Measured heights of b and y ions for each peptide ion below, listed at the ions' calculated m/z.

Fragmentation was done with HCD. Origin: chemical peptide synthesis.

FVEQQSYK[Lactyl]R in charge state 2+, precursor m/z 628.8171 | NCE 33
[
175.119=27 (y1)
247.144=33 (b2)
375.235=16 (y2)
376.187=7 (b3)
441.227=3 (y6²⁺)
504.245=2 (b4)
538.298=17 (y3)
625.330=48 (y4)
753.389=45 (y5)
881.448=49 (y6)
1010.490=100 (y7)
1109.559=11 (y8)
]

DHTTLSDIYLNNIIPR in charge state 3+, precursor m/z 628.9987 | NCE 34
[
175.119=60 (y1)
253.093=29 (b2)
272.172=71 (y2)
354.141=45 (b3)
385.256=47 (y3)
455.188=16 (b4)
498.340=39 (y4)
568.273=17 (b5)
612.383=36 (y5)
655.305=8 (b6)
694.328=11 (b12²⁺)
726.426=100 (y6)
770.332=98 (b7)
839.510=52 (y7)
883.416=78 (b8)
1002.573=25 (y8)
1046.479=36 (b9)
]

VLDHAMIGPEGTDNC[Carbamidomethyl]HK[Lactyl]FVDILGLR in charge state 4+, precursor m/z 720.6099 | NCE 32
[
175.119=28 (y1)
213.160=12 (b2)
229.658=2 (y4²⁺)
288.203=19 (y2)
334.165=4 (b6²⁺)
345.224=26 (y3)
393.248=1 (y7²⁺)
419.218=11 (b8²⁺)
458.309=33 (y4)
465.246=11 (b4)
467.744=5 (b9²⁺)
532.266=6 (b10²⁺)
536.283=63 (b5)
571.393=48 (y5)
635.369=18 (y10²⁺)
667.323=91 (b6)
686.420=53 (y6)
700.677=39 (y18³⁺)
780.407=38 (b7)
785.488=12 (y7)
829.920=4 (y13²⁺)
837.429=100 (b8)
864.746=4 (b23³⁺)
908.954=31 (y15²⁺)
932.556=37 (y8)
1047.972=1 (b18²⁺)
1050.513=33 (y18²⁺)
1063.524=3 (b10)
1132.672=18 (y9)
1269.731=12 (y10)
]

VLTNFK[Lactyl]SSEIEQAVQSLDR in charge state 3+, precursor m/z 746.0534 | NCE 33
[
175.119=69 (y1)
213.160=19 (b2)
290.146=18 (y2)
309.664=5 (y5²⁺)
388.221=4 (b6²⁺)
403.230=23 (y3)
428.250=7 (b4)
490.262=61 (y4)
575.319=9 (b5)
596.316=4 (b10²⁺)
618.321=85 (y5)
644.331=4 (y11²⁺)
717.389=100 (y6)
760.386=7 (b13²⁺)
775.435=16 (b6)
788.426=88 (y7)
862.467=5 (b7)
916.485=60 (y8)
949.499=5 (b8)
1031.521=25 (b18²⁺)
1045.527=41 (y9)
1078.542=26 (b9)
1158.611=11 (y10)
1191.626=10 (b10)
1287.654=4 (y11)
]

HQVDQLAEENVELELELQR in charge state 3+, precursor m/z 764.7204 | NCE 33
[
175.119=33 (y1)
266.125=15 (b2)
303.178=19 (y2)
361.185=10 (b6²⁺)
365.193=5 (b3)
396.704=16 (b7²⁺)
416.262=28 (y3)
461.225=6 (b8²⁺)
480.220=12 (b4)
545.304=32 (y4)
582.768=7 (b10²⁺)
608.279=41 (b5)
632.302=26 (b11²⁺)
721.363=61 (b6)
787.431=60 (y6)
792.400=52 (b7)
900.515=65 (y7)
921.442=40 (b8)
1029.557=100 (y8)
1050.485=24 (b9)
1128.626=11 (y9)
1164.528=33 (b10)
1242.669=16 (y10)
1263.596=9 (b11)
1371.711=6 (y11)
1392.639=8 (b12)
]

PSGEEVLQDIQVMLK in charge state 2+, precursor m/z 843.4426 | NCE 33
[
147.113=83 (y1)
185.092=75 (b2)
242.114=31 (b3)
260.197=56 (y2)
371.156=92 (b4)
391.237=74 (y3)
490.306=36 (y4)
500.199=97 (b5)
599.267=72 (b6)
618.364=22 (y5)
712.351=34 (b7)
731.448=26 (y6)
840.410=14 (b8)
846.475=43 (y7)
955.437=17 (b9)
974.534=77 (y8)
1087.618=100 (y9)
1186.686=16 (y10)
1315.729=18 (y11)
]

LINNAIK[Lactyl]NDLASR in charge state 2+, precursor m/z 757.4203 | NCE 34
[
175.119=16 (y1)
227.175=17 (b2)
262.151=9 (y2)
333.188=13 (y3)
341.218=9 (b3)
438.233=8 (y7²⁺)
446.272=27 (y4)
455.261=3 (b4)
494.775=2 (y8²⁺)
526.298=17 (b5)
561.299=10 (y5)
675.342=39 (y6)
875.458=100 (y7)
988.542=73 (y8)
1059.579=37 (y9)
1173.622=23 (y10)
1287.665=43 (y11)
]